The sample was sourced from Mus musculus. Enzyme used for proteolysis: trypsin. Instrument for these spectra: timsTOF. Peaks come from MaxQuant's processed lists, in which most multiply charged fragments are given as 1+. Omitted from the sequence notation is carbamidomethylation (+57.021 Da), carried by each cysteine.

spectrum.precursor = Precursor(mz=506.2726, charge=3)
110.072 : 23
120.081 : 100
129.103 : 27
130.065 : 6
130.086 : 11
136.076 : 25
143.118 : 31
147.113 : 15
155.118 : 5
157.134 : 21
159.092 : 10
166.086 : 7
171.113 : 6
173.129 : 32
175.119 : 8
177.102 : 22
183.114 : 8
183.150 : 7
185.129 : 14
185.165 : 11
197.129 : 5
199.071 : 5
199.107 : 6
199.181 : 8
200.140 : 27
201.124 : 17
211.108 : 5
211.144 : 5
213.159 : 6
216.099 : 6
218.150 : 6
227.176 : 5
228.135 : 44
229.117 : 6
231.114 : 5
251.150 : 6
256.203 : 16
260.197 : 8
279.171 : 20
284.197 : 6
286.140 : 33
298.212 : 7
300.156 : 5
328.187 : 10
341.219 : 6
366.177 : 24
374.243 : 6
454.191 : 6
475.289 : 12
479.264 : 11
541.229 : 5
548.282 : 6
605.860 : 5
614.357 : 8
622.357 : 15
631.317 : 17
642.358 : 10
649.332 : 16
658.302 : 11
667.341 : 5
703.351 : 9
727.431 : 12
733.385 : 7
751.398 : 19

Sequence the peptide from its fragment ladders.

The neutral mass calculated from the precursor m/z 506.2726 and charge 3+ is 1515.796 Da.

In the y series, reading runs from the C-terminus and begins at water plus a proton (19.018):
y1 147.113: +128.095 = K
y2 260.197: +113.084 = L/I
y3 374.243: +114.046 = N
y4 475.289: +101.046 = T
y5 622.357: +147.068 = F
y6 751.398: +129.041 = E
How far from the last y ion to MH+? 765.41 = a gap, not read here

b ladder, read from the N-terminal end, beginning with a proton (1.007):
b2 229.117: +228.110 = maybe D + L/I, or E + V, or M + P; order not shown
b3 366.177: +137.060 = H
b4 479.264: +113.087 = L/I
b6 667.341: +188.077 = maybe G + M, or S + T; order not shown

The complement of y 751.398 lies 99.07 from b 667.341: V

That gives {228.110}HL{188.077}VEFTNLK; these steps do not settle the rest. Mass does not tell L from I, so L stands for either.

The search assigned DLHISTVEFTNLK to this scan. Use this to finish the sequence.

228.110 Da is DL, whose residues add up to 228.111.
188.077 Da is ST, whose residues add up to 188.080.
The peptide's calculated mass is 1515.793 Da.

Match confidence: 0.99
Peak labels: {"y1": 147.113, "y2": 260.197, "y3": 374.243, "y4": 475.289, "y5": 622.357, "y6": 751.398, "b2": 229.117, "b3": 366.177, "b4": 479.264, "b6": 667.341, "y1-18": 129.103, "y1-17": 130.086, "y6-18": 733.385, "b2-18": 211.108, "b5-18": 548.282, "b6-18": 649.332, "a2": 201.124, "Imm-H": 110.072, "Imm-F": 120.081}